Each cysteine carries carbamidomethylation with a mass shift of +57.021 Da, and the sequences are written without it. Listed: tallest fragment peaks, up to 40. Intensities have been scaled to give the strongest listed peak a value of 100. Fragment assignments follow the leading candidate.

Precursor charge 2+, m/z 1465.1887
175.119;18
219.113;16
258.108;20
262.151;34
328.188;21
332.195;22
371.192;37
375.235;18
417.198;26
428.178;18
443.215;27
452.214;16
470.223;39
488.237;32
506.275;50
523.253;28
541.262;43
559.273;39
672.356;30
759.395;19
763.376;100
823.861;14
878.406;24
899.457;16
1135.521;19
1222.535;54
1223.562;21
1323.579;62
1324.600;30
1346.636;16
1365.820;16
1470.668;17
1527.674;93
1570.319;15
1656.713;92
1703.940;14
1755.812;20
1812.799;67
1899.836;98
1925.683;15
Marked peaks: 175.119 y1 +R, 262.151 y2 +S, 375.235 y3 +L, 506.275 y4 +M, 763.376 y6 +QE, 878.406 y7 +D, 1222.535 y10 +SQE, 1323.579 y11 +T, 1470.668 y12 +F, 1527.674 y13 +G, 1656.713 y14 +E, 1812.799 y16 +GV, 1899.836 y17 +S, 417.198 b4, 488.237 b5 +A, 559.273 b6 +A, 672.356 b7 +L, 759.395 b8 +S, 470.223 b5-H2O, 541.262 b6-H2O, 899.457 b10-H2O, 258.108 internal QE, 371.192 internal LDAA
Likeliest peptide: STLDAALSGTLSGVEGFTSQEDQEMLSR
Match probability: 99%
Modifications: none; Molecular formula: C121H197N33O49S; Precursor error: -1.0 ppm; Explained intensity: 76%; Source protein: DNA replication licensing factor MCM5 (MCM5, P33992); Location: 647-674; Species: Homo sapiens

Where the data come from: The sample comes from Homo sapiens. Experimental condition: clinical group: histologically normal; time: adult; material: monocytes; extract: basic reversed-phase peptide fractionation; method: basic reversed-phase fractionation, LTQ Orbitrap Elite; fraction: 13. For these spectra the fragmentation method was HCD.